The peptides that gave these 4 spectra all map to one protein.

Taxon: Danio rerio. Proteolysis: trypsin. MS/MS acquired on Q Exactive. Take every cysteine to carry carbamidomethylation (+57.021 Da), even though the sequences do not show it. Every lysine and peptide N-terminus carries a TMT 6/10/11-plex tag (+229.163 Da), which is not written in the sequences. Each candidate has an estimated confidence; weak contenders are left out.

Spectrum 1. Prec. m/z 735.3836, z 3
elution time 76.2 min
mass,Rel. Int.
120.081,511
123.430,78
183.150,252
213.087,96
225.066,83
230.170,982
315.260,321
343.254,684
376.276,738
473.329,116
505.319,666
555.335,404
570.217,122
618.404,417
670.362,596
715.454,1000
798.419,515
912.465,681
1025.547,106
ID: IPDDQNLFSDDPLEK
Certainty: 0.99
Peaks accounted for: {"imm F": 120.081, "internal PD": 213.087, "cleaved tag": 230.170, "a1": 315.260, "b1": 343.254, "y1": 376.276, "y2": 505.319, "b3": 555.335, "internal PDDQN": 570.217, "y3": 618.404, "b4": 670.362, "y4": 715.454, "b5": 798.419, "b6": 912.465, "b7": 1025.547}

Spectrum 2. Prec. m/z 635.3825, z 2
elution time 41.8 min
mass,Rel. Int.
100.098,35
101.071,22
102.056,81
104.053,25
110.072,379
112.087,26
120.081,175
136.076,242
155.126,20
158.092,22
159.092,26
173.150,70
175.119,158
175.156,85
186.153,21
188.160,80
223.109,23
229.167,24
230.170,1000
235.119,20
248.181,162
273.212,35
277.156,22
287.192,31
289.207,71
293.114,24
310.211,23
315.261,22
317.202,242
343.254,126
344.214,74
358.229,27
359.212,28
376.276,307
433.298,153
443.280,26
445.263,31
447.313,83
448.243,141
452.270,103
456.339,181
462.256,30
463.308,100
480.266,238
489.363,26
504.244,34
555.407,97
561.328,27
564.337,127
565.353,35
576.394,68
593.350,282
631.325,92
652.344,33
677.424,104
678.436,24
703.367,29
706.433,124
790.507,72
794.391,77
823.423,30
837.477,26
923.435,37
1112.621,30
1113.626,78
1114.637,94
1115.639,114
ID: SYLIMGK
Certainty: 0.99
Peaks accounted for: {"imm M": 104.053, "imm Y": 136.076, "cleaved tag": 230.170, "a1": 289.207, "b1": 317.202, "y1": 376.276, "y2": 433.298, "a2": 452.270, "b2-H2O": 462.256, "b2": 480.266, "y3": 564.337, "a3": 565.353, "b3": 593.350, "y4": 677.424, "a4": 678.436, "b4": 706.433, "y5": 790.507, "b5": 837.477}

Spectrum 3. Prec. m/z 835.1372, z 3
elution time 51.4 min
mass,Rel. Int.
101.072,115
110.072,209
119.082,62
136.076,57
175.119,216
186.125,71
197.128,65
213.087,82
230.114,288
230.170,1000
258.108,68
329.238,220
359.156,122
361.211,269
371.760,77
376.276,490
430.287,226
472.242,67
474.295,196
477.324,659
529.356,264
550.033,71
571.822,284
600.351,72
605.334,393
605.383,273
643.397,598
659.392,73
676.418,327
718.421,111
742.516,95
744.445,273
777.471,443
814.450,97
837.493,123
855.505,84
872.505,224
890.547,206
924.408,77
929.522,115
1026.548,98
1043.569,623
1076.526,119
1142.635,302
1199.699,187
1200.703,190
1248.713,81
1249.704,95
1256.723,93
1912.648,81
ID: VTVNTQGNVLTQEITAQTK
Certainty: 0.99
Peaks accounted for: {"imm Q": 101.072, "internal TQ": 230.114, "cleaved tag": 230.170, "internal QE": 258.108, "b1": 329.238, "internal TQE": 359.156, "y1": 376.276, "b2": 430.287, "internal LTQE": 472.242, "y2": 477.324, "b3": 529.356, "y3": 605.383, "b4": 643.397, "y4-NH3": 659.392, "y4": 676.418, "b5": 744.445, "y5": 777.471, "b6": 872.505, "y6": 890.547, "b7": 929.522, "b8-NH3": 1026.548, "b8": 1043.569, "b9": 1142.635}

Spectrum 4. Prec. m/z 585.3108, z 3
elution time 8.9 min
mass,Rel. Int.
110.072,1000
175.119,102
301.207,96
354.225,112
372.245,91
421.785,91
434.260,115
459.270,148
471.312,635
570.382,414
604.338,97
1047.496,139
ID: AAVVHGEMVGDVQGR
Certainty: 0.99
Peaks accounted for: {"imm H": 110.072, "y1": 175.119, "b1": 301.207, "b5(2+)": 354.225, "b2": 372.245, "y4": 459.270, "b3": 471.312, "b4": 570.382, "y10": 1047.496}

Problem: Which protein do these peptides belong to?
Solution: Complement C3a.1 precursor (c3a.1, A0A8M1P7C1).